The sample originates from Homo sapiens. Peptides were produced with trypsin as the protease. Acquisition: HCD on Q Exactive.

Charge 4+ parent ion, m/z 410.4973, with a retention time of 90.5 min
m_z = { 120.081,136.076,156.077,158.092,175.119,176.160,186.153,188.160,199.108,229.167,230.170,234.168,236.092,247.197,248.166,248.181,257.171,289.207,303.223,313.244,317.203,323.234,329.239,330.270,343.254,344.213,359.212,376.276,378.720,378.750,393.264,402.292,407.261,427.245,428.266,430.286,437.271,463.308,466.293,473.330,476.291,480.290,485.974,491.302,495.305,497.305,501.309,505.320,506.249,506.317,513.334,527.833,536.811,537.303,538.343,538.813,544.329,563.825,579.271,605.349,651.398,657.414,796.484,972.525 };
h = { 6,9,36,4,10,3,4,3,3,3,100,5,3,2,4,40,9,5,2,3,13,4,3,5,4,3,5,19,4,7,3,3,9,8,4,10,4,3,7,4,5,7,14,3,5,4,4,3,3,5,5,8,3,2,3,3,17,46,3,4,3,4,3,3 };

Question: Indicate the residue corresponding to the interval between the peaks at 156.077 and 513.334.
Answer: With a residue mass of 357.258, lysine (K) with a TMT 6/10/11-plex tag matches the gap of 357.257.

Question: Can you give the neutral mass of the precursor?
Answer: The m/z less the proton mass (1.00728), all multiplied by 4, is 1637.960 Da.

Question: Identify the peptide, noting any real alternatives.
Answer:
1) [TMT6plex]-SLNLRPTDK[TMT6plex]H 0.99

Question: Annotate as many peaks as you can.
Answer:
230.17 whole tag
563.83 b8 2+
156.08 y1
544.33 b3
317.20 b1
430.29 b2
257.17 y2 2+
407.26 b5 2+
495.31 b9 3+
289.21 a1
513.33 y2
605.35 y8 2+
657.41 b4
497.31 b7-H2O 2+
402.29 a2
796.48 b5-NH3

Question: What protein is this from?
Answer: Protein Hook homolog 2 (HOOK2, Q96ED9), residues 710 to 719.

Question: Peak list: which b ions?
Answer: b1, b2, b3, b4, b5, b8 and b9.